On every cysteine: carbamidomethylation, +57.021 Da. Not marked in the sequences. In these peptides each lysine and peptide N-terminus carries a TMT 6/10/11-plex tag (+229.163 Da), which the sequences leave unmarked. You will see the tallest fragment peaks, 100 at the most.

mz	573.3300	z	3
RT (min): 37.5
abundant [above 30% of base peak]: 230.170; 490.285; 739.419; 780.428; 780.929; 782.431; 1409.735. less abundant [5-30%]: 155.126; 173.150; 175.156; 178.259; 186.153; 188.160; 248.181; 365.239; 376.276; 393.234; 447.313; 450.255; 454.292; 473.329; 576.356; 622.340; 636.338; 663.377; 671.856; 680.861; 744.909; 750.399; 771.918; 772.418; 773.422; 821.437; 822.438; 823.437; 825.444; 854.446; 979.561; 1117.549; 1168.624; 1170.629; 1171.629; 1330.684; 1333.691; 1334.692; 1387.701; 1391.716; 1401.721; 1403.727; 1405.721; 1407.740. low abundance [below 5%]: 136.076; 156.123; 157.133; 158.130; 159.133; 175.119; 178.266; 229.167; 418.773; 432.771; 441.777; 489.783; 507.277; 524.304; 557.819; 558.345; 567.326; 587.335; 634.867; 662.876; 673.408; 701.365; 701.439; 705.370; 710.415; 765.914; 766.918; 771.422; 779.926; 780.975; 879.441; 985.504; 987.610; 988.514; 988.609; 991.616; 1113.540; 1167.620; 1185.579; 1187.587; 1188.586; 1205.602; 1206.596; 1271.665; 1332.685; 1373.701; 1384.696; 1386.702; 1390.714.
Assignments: 376.276 -> y_1; 447.313 -> y_2; 576.356 -> y_3; 739.419 -> y_4; 854.446 -> y_5; 634.867 -> y_7 2+; 663.377 -> y_8 2+; 393.234 -> b_1; 450.255 -> b_2; 507.277 -> b_3; 432.771 -> b_4 2+; 979.561 -> b_5; 490.285 -> b_5 2+; 1271.665 -> b_7; 636.338 -> b_7 2+; 671.856 -> b_8 2+; 558.345 -> y_3-H2O; 365.239 -> a_1; 567.326 -> precursor-H2O 3+; 587.335 -> internal GGKD; 136.076 -> immonium Y; 230.170 -> tag ion
Sequences that fit:
- YGGKDYEAK (prob. 99%)
Chemical formula: C70[13C]12H127N14[15N]3O22
Theoretical neutral mass: 1716.9655 Da
Precursor mass error: +1.5 ppm
Backbone bonds with an ion: 8 of 8
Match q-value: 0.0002
Residues the ladder does not order: none

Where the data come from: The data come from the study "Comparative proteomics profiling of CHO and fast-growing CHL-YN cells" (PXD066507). The sample was obtained from Cricetulus griseus. Recorded for this sample: tmt channels: CHO-K1-IgG cells, CHL-YN-IgG cells, lung tissue (triplicates); fraction: 12. Protease: trypsin. Measured on Orbitrap Fusion Lumos (HCD).